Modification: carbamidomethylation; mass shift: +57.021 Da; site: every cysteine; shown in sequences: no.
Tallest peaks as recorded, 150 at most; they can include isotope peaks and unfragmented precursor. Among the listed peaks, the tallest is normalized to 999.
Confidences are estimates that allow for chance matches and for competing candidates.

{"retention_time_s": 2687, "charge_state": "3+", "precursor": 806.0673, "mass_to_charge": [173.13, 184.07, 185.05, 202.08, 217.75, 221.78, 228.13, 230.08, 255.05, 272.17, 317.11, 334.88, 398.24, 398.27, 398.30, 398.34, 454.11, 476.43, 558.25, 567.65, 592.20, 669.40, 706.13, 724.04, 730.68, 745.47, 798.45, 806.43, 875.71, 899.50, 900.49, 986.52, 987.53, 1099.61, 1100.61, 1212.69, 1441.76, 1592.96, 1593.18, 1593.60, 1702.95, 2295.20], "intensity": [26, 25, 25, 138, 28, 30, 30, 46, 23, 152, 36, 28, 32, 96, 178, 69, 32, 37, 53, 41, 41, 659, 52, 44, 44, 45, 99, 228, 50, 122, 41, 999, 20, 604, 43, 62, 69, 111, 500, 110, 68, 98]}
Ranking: {"SNDGSSLVTNDNLISTEPTAKPR": "fairly high, 90%"}
Modified residues: none | Elemental formula: C99H166N30O40 | Mass error: -3.2 ppm | Explained intensity: 61% | Bond coverage: 10 of 22 | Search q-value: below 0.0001 | Precursor neutral mass: 2415.180 Da | Order not shown by the fragments: S1-N2, G4-N10, D11-N12, P18-K21, P22-R23
Peak labels: 986.52 y9, 669.40 y6, 1099.61 y10, 272.17 y2, 202.08 b2, 899.50 y8, 798.45 y7, 1441.76 y13, 1212.69 y11, 230.08 int ND, 1100.61 y10 isotope, 900.49 y8 isotope, 317.11 b3, 228.13 int NL, 184.07 b2-H2O, 185.05 b2-NH3, 987.53 y9 isotope

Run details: The sample comes from Schistosoma mansoni. Digestion protease: trypsin. Spectra from Q Exactive HF.